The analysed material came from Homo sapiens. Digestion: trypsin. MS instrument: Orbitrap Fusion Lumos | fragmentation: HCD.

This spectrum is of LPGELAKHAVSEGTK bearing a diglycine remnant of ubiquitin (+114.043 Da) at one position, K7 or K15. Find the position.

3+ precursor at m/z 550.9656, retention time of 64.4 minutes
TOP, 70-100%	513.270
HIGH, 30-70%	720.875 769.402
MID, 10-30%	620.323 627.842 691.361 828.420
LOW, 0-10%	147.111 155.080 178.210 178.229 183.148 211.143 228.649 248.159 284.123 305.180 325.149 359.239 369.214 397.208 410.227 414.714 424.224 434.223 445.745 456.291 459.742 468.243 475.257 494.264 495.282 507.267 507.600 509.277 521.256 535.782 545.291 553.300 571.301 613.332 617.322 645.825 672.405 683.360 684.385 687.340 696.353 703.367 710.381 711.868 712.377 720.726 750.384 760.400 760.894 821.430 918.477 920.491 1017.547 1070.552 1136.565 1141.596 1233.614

So it is K7: LPGELAK[GG]HAVSEGTK. The ions y6 at 620.323, y7 at 691.361 and y8 at 828.420 fit K7 and not K15.

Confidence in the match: almost certain
Ions assigned:
- 147.111: y1
- 155.080: internal PG
- 183.148: a2
- 211.143: b2
- 248.159: y2
- 284.123: internal PGE
- 305.180: y3
- 369.214: a4
- 397.208: b4
- 414.714: y8 2+
- 434.223: y4
- 468.243: internal PGELA
- 513.270: y14 3+
- 521.256: y5
- 535.782: y9 2+
- 545.291: precursor-NH3 3+
- 571.301: y10 2+
- 620.323: y6
- 627.842: y11 2+
- 683.360: y12-H2O 2+
- 691.361: y7
- 710.381: internal PGELAK[GG]
- 711.868: y13-H2O 2+
- 720.875: y13 2+
- 760.400: y14-H2O 2+
- 760.894: y14-NH3 2+
- 769.402: y14 2+
- 828.420: y8
- 1070.552: y9
- 1141.596: y10